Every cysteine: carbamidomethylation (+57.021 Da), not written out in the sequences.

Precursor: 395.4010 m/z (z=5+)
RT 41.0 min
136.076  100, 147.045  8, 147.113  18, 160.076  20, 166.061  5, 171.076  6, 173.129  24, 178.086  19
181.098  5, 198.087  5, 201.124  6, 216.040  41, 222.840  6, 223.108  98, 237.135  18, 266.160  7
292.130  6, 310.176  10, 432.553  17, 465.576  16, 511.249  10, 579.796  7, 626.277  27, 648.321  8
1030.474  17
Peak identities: immonium Y (136.076); y1 (147.113); int. SI-CO (173.129); int. SI (201.124); a2 (223.108); int. VH (237.135); int. HK (266.160); int. YQ (292.130); y2 (310.176); y10 3+ (432.553); y11 3+ (465.576); y4 (511.249); y9 2+ (579.796); y5 (626.277); y10 2+ (648.321); y8 (1030.474)
Top candidate: SYQSIVHKFEKDSNYK
P(correct): 99%
Competing matches: none close
Formula: C89H133N23O28 | Cleavages seen: 8 of 15 | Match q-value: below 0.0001 | Protein: Maltose/maltodextrin ABC transporter, sugar-binding protein MalX (malX, Q8DT28) | Organism: Streptococcus mutans | Measured neutral mass: 1971.969 Da

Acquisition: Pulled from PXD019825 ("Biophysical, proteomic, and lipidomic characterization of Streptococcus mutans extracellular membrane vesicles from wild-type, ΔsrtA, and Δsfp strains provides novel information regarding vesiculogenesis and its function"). Species sampled: Streptococcus mutans serotype C. Recorded for this sample: material: cytoplasmic membrane; medium: Terleckyj defined medium; genotype: srtA deletion. Protease for the digest: trypsin. Tandem mass spectra were obtained on Q Exactive HF.